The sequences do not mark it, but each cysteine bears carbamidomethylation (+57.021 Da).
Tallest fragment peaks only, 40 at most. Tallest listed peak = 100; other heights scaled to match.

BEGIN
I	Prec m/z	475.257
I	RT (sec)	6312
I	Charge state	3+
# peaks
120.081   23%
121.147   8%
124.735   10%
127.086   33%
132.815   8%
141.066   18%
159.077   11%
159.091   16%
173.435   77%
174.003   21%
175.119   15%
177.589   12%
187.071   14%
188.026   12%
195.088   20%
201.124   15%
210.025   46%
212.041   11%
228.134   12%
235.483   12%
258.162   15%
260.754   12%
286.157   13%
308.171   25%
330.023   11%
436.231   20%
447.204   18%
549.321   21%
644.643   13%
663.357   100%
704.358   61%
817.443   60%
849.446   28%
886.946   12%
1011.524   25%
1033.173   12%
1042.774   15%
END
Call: ADLLGHLTGELER
Estimated probability: 0.90
PTMs: none | Explained intensity: 25% | Bond coverage: 5 of 12 | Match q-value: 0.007 | Species: Mus musculus
Fragment assignments:
- a2, 159.077
- y1, 175.119
- b2, 187.071
- int LGH, 308.171
- y6, 704.358
- y7, 817.443
- y9, 1011.524

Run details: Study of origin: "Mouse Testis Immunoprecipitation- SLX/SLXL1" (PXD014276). Sample from Mus musculus. Conditions of this sample: material: testis lysate; treatment: SLX/SLXL1 antibody immunoprecipitation. Digest: trypsin. Peptide fragmentation: HCD.